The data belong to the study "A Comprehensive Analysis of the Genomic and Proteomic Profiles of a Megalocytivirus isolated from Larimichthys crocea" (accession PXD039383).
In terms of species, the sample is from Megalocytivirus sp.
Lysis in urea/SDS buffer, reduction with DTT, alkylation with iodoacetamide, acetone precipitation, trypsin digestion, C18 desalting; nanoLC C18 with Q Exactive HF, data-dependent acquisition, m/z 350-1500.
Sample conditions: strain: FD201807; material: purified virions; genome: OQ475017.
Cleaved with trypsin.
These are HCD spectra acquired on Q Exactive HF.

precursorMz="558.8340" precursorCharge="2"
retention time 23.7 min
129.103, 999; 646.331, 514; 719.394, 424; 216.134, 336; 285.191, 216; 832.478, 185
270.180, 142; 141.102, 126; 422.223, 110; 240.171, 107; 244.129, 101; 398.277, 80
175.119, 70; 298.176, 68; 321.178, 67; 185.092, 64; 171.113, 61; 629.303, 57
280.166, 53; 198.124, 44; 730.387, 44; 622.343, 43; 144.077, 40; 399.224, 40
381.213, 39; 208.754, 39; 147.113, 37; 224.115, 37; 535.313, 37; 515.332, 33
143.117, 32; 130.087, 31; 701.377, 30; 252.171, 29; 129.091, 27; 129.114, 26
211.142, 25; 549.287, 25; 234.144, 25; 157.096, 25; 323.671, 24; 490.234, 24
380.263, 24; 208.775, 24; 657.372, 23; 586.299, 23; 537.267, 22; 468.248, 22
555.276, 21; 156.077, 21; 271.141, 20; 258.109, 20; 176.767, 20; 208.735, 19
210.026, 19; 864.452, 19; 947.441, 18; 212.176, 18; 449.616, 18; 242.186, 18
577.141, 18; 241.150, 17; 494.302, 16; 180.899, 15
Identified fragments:
a1	129.10
y7	719.39
y2-H2O	216.13
b2	285.19
y8	832.48
y4	422.22
b3	398.28
internal IPS	298.18
y3	321.18
internal PS	185.09
internal IPS-H2O	280.17
y6	622.34
internal PSIT	399.22
y1	147.11
y5	535.31
y1-NH3	130.09
y7-H2O	701.38
internal IP	211.14
y2	234.14
b1	157.10
b3-H2O	380.26
internal KI	242.19
Proposed peptide: (+57.02)-VKIPSITSSK (0.85)
Modifications: carbamidomethylation on the N-terminus
Formula: C49H89N13O16
Calculated mass: 1115.6550 Da
Backbone bonds with an ion: 9 of 9
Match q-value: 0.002
Observed mass: 1115.653 Da
Order not fixed by the main ion series: none